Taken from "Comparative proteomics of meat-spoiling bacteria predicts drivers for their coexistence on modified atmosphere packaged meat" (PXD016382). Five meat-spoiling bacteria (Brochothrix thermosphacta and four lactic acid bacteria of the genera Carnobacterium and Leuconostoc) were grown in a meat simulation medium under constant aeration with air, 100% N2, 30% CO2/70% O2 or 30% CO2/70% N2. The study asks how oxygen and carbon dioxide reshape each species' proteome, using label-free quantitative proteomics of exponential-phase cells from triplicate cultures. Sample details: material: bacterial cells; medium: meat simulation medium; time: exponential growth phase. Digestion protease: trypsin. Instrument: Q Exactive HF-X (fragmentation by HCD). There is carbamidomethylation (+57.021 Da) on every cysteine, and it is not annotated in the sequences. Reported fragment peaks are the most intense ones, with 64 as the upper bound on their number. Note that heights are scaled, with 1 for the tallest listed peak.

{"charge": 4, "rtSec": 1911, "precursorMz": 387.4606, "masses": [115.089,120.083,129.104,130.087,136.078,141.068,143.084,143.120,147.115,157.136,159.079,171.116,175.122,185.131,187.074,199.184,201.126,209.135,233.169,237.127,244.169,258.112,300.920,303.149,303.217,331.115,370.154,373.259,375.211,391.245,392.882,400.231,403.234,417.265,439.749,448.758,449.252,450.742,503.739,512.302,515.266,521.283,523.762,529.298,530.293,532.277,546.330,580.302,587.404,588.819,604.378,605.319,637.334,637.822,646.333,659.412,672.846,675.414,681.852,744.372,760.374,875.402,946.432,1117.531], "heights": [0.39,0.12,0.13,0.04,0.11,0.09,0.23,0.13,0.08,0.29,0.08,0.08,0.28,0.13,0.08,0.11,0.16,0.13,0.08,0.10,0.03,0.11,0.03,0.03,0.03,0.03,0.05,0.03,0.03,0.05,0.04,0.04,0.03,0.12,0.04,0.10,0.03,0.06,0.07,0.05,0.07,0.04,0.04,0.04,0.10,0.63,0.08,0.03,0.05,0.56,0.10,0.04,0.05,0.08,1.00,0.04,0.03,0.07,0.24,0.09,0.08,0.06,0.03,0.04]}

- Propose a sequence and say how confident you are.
  LAADIYRPDDNKR
Confidence: 99%

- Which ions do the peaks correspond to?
  y1: 175.122
y2: 303.217
y3: 417.265
y3++: 209.135
y6: 744.372
y7++: 450.742
y8++: 532.277
y9++: 588.819
y9+++: 392.882
y10++: 646.333
y11++: 681.852
b2: 185.131
y4-NH3: 515.266
y8-NH3++: 523.762
y9-NH3++: 580.302
y10-H2O++: 637.334
y10-NH3++: 637.822
y11-H2O++: 672.846
a2: 157.136
internal-AA-CO: 115.089
internal-AA: 143.084
internal-AD-CO: 159.079
internal-AD: 187.074
internal-AAD: 258.112
imm Y: 136.078